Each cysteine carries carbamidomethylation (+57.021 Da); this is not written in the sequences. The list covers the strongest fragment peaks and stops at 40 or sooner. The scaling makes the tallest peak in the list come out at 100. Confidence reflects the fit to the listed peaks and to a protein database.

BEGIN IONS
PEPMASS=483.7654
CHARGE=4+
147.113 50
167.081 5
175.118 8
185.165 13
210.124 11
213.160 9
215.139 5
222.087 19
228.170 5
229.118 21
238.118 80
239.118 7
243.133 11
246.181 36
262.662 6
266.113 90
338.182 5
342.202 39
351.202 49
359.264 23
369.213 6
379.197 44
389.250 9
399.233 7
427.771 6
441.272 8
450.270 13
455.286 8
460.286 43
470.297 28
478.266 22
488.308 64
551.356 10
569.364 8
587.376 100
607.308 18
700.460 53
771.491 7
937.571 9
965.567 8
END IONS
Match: SLHTLFGDKLCTVATLR (90%)
Modified residues: only the fixed ones
Theoretical neutral mass: 1931.0299 Da
Precursor mass error: +1.4 ppm
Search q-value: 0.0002
Species: Homo sapiens
Stretches of unproven order: S1-H3, T4-V13, T15-L16
Peak assignments: y(1) 175.118, b(3) 338.182, y(3) 389.250, y(4) 460.286

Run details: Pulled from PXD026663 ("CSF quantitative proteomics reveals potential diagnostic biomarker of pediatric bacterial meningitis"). Species of origin: Homo sapiens. CSF 50 ul, RapigestSF denaturation, DTT reduction, IAM alkylation, overnight trypsin digestion, desalting; nanoLC (EASY-nLC 1000) Q Exactive Plus, 120 min gradient, DDA HCD. Sample details: material: cerebrospinal fluid. Proteolysis: trypsin. Peaks come from MaxQuant's processed lists, in which most multiply charged fragments are given as 1+.